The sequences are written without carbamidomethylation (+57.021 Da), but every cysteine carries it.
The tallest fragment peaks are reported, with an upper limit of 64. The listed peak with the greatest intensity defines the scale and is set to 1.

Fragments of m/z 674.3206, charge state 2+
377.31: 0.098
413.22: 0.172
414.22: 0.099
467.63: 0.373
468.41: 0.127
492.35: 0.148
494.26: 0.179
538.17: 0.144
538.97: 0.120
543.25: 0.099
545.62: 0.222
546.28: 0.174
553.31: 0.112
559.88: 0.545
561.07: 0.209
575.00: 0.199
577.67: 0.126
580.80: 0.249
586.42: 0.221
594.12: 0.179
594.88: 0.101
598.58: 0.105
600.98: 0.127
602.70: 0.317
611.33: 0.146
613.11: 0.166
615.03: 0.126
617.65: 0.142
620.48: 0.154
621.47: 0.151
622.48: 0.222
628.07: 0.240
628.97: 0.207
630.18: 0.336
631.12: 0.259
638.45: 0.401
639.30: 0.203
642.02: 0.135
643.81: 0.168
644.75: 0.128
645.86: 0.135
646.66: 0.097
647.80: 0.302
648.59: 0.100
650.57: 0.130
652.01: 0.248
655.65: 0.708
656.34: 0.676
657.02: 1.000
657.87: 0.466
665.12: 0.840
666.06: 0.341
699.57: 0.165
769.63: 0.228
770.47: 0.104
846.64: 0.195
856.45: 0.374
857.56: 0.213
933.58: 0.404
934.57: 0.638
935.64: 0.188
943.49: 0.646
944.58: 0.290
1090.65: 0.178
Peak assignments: 377.31: a4, 492.35: b5, 494.26: y4, 602.70: y10++, 622.48: y5, 665.12: p-H2O++, 769.63: y6, 770.47: y6 isotope, 856.45: y7, 857.56: y7 isotope, 943.49: y8, 944.58: y8 isotope, 1090.65: y9
Best candidate: SGLFSSFQDFGR (very strong)
Mods: none; Molecular formula: C61H86N16O19; Precursor mass error: +0.8 ppm; Bond coverage: 7 of 11; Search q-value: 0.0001

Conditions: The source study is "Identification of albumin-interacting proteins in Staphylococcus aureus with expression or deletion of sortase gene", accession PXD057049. Organism(s): Staphylococcus aureus. Recorded for this sample: genotype: srtA deletion; treatment: albumin bait; extract: albumin pull-down. Digested with trypsin. Precursors were fragmented using CID; instrument: LTQ Orbitrap Elite. Fragment tolerance: 0.5 m/z.